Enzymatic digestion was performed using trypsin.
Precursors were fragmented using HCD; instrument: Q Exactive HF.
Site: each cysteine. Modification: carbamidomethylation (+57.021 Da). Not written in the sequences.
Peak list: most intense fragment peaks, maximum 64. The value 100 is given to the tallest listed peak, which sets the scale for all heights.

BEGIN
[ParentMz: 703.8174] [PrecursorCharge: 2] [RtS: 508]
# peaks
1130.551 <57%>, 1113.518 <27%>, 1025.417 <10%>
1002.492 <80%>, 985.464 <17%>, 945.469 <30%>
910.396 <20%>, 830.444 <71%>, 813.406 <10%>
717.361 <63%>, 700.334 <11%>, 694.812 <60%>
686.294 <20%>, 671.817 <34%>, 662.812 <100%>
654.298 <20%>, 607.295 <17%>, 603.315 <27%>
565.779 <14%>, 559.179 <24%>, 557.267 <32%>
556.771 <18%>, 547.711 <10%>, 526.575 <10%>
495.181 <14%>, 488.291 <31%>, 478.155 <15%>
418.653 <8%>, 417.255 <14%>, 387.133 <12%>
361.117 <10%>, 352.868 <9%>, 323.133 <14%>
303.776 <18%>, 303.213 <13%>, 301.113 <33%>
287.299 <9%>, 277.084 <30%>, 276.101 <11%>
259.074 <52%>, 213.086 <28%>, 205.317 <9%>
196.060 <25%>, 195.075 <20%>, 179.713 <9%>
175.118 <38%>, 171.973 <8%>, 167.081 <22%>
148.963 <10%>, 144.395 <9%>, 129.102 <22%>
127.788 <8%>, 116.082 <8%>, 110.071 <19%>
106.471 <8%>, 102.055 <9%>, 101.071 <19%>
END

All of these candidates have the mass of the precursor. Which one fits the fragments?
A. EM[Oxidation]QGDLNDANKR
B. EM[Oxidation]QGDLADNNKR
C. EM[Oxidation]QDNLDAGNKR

EM[Oxidation]QGDLNDANKR (A).

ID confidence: 0.99
Fragment ions:
1002.492 y9
830.444 y7
717.361 y6
694.812 precursor-H2O++
1130.551 y10
259.074 b2-H2O
175.118 y1
671.817 precursor-CH4SO++
301.113 int(QGD)
557.267 y10-NH3++
488.291 y4
277.084 b2
945.469 y8
213.086 b2-CH4SO
603.315 y5
1113.518 y10-NH3
559.179 b5-H2O
101.071 imm(Q)
556.771 y10-H2O++
985.464 y9-NH3
417.255 y3
565.779 y10++
303.213 y2
387.133 b3-H2O
276.101 int(M[Oxidation]Q)
700.334 y6-NH3
102.055 a1